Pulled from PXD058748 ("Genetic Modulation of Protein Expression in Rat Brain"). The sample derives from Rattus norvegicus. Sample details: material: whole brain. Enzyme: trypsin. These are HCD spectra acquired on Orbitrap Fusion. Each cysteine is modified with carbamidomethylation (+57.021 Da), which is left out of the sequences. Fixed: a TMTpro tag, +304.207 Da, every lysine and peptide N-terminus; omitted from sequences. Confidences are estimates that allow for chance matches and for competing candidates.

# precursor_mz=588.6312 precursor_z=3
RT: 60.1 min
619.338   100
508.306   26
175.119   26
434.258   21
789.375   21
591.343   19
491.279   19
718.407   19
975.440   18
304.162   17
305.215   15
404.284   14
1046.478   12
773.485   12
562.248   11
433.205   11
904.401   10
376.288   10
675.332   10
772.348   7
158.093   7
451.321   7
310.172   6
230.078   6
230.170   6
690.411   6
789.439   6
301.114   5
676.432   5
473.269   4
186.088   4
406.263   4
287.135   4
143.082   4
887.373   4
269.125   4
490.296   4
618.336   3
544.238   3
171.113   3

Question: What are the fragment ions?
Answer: 143.082 (int. AA), 158.093 (y1-NH3), 171.113 (int. VA), 175.119 (y1), 186.088 (int. GQ), 230.078 (int. DN), 287.135 (y2-NH3), 301.114 (int. ADN), 304.162 (y2), 305.215 (intact tag), 406.263 (a1), 433.205 (y3), 434.258 (b1), 473.269 (b2-H2O), 491.279 (b2), 544.238 (y4-H2O), 562.248 (y4), 591.343 (a3), 619.338 (b3), 675.332 (y5), 690.411 (a4), 718.407 (b4), 772.348 (y6-NH3), 789.375 (y6), 789.439 (b5), 887.373 (y7-NH3), 904.401 (y7), 975.440 (y8), 1046.478 (y9)

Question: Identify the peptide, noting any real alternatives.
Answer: EGQVAADNLEEER 0.99

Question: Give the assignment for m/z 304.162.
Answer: The signal at m/z 304.162 is annotated y2: the last 2 residues (ER), charge 1+.